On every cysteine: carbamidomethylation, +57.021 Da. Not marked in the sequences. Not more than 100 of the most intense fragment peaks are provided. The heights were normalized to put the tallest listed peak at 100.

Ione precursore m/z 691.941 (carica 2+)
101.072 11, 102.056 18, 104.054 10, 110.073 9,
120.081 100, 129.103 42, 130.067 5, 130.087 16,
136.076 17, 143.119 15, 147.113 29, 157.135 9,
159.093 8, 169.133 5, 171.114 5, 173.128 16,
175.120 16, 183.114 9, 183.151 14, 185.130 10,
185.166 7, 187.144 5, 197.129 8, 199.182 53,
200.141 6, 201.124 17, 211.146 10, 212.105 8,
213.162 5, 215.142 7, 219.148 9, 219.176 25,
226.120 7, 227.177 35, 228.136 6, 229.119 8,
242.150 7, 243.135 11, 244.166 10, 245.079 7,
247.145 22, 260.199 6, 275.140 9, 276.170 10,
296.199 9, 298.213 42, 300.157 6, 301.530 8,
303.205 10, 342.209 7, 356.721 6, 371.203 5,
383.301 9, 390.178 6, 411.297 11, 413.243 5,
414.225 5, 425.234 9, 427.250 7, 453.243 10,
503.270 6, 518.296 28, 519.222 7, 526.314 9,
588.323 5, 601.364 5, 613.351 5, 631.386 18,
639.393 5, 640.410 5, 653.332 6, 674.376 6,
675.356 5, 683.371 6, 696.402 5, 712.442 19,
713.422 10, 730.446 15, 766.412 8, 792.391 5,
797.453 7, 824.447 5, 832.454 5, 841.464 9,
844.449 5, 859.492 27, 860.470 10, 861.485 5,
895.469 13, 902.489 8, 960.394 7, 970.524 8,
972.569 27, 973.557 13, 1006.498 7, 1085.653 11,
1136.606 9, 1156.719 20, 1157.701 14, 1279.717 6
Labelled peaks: 199.182 = a2, 129.103 = y1-H2O, 298.213 = b3, 227.177 = b2, 147.113 = y1, 518.296 = y4, 972.569 = y8, 859.492 = y7, 712.442 = y6-H2O, 631.386 = y5, 102.056 = immonium E, 130.087 = y1-NH3, 730.446 = y6, 101.072 = immonium Q, 1085.653 = y9, 411.297 = b4, 713.422 = y6-NH3, 303.205 = y2, 383.301 = a4, 356.721 = y6-H2O++
Leading candidate: LIALLEVLSQK[Formyl]K
Posterior probability: 90%
Chemical formula: C64H115N15O18
Matched intensity: 36%
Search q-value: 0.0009
Organism: Homo sapiens

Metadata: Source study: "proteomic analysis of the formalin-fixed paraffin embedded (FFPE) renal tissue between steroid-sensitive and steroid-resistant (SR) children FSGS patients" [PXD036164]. The specimen is from Homo sapiens. Recorded for this sample: material: kidney biopsy, formalin-fixed paraffin-embedded; clinical group: focal segmental glomerulosclerosis (children). Protein cleavage by trypsin. The instrument in this experiment was Q Exactive HF; ions were fragmented by HCD.